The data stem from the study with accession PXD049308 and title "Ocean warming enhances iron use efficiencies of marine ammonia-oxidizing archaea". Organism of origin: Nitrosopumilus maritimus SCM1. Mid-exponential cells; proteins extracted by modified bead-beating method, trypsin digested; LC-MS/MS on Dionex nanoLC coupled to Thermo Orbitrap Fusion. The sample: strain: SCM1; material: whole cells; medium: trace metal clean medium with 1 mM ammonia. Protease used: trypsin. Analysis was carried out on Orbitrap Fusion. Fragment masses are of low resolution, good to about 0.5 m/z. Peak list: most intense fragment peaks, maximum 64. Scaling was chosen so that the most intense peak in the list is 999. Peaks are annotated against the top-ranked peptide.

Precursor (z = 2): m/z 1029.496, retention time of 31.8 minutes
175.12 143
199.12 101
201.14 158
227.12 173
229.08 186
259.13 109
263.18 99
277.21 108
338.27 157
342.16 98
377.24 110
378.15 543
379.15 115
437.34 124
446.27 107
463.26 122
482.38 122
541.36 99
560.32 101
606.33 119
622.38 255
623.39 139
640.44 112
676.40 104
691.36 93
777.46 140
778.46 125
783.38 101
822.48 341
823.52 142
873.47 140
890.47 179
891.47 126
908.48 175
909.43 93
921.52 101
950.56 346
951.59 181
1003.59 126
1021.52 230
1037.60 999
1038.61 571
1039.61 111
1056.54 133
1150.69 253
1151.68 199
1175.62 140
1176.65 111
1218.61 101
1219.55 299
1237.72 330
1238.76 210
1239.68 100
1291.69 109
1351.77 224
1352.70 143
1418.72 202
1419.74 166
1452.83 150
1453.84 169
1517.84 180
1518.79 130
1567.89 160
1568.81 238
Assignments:
* 175.12 = y1+
* 338.27 = y2+
* 437.34 = y3+
* 622.38 = y5+
* 822.48 = y7+
* 950.56 = y9+
* 1037.60 = y10+
* 1150.69 = y11+
* 1237.72 = y12+
* 1351.77 = y13+
* 676.40 = y13++
* 1452.83 = y14+
* 1567.89 = y15+
* 263.18 = b2+
* 378.15 = b3+
* 606.33 = b5+
* 908.48 = b8+
* 1021.52 = b9+
* 890.47 = b8-H2O+
* 1003.59 = b9-H2O+
* 1218.61 = b12-H2O+
* 1219.55 = b12-NH3+
* 1418.72 = b14-H2O+
* 463.26 = a4+
* 379.15 = b3+ M+1
* 823.52 = y7+ M+1
* 909.43 = b8+ M+1
* 951.59 = y9+ M+1
* 1038.61 = y10+ M+1
* 1151.68 = y11+ M+1
* 1238.76 = y12+ M+1
* 1352.70 = y13+ M+1
* 1419.74 = b14-H2O+ M+1
* 1453.84 = y14+ M+1
Peptide call: FDDIDTNSISGASLGQVYR, 99%
Modified residues: none; Chemical formula: C88H136N24O33; Backbone bonds with an ion: 14 of 18; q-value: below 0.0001; Protein match: ABC-1 domain protein (Nmar_1709, A9A2S8); Position in protein: 110-128; Organism: Nitrosopumilus maritimus; Measured neutral mass: 2056.977 Da